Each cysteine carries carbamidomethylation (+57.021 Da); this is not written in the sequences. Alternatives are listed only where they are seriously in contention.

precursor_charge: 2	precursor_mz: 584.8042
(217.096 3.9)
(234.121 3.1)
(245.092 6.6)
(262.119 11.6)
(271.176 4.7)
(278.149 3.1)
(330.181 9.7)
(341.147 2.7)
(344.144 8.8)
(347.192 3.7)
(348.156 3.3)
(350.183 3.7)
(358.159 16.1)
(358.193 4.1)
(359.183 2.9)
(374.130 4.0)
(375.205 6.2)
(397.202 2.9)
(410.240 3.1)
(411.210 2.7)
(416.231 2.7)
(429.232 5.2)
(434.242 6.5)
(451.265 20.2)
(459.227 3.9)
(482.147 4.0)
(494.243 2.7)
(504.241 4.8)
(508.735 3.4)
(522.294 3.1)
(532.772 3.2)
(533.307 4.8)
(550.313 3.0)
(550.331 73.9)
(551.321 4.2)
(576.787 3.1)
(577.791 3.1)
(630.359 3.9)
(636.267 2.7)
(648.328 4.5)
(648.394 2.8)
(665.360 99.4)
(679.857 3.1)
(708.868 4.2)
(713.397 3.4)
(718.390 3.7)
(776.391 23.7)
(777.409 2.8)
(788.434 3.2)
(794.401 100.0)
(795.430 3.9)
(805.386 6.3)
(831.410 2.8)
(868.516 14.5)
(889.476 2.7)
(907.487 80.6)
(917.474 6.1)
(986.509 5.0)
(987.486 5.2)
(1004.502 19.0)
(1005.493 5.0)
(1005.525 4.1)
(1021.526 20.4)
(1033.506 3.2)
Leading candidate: FNLEDVYIR [almost certain]
Modifications: none
Formula: C54H81N13O16
Monoisotopic mass: 1167.5924 Da
Mass error: +1.2 ppm
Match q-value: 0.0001
Peak assignments:
(217.096 3.9) n/a
(234.121 3.1) a2
(245.092 6.6) b2-NH3
(262.119 11.6) b2
(271.176 4.7) y2-NH3
(278.149 3.1) n/a
(330.181 9.7) n/a
(341.147 2.7) n/a
(344.144 8.8) int. EDV
(347.192 3.7) n/a
(348.156 3.3) n/a
(350.183 3.7) n/a
(358.159 16.1) int. LED
(358.193 4.1) n/a
(359.183 2.9) n/a
(374.130 4.0) n/a
(375.205 6.2) b3
(397.202 2.9) n/a
(410.240 3.1) n/a
(411.210 2.7) n/a
(416.231 2.7) n/a
(429.232 5.2) n/a
(434.242 6.5) y3-NH3
(451.265 20.2) y3
(459.227 3.9) n/a
(482.147 4.0) n/a
(494.243 2.7) n/a
(504.241 4.8) b4
(508.735 3.4) n/a
(522.294 3.1) n/a
(532.772 3.2) n/a
(533.307 4.8) y4-NH3
(550.313 3.0) n/a
(550.331 73.9) y4
(551.321 4.2) n/a
(576.787 3.1) n/a
(577.791 3.1) n/a
(630.359 3.9) n/a
(636.267 2.7) n/a
(648.328 4.5) y5-NH3
(648.394 2.8) n/a
(665.360 99.4) y5
(679.857 3.1) n/a
(708.868 4.2) n/a
(713.397 3.4) n/a
(718.390 3.7) n/a
(776.391 23.7) y6-H2O
(777.409 2.8) n/a
(788.434 3.2) n/a
(794.401 100.0) y6
(795.430 3.9) n/a
(805.386 6.3) n/a
(831.410 2.8) n/a
(868.516 14.5) n/a
(889.476 2.7) y7-H2O
(907.487 80.6) y7
(917.474 6.1) n/a
(986.509 5.0) n/a
(987.486 5.2) n/a
(1004.502 19.0) y8-NH3
(1005.493 5.0) n/a
(1005.525 4.1) n/a
(1021.526 20.4) y8
(1033.506 3.2) n/a

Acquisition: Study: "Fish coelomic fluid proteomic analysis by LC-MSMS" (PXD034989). Digestion of the proteins employed trypsin. The spectra were recorded on timsTOF Pro.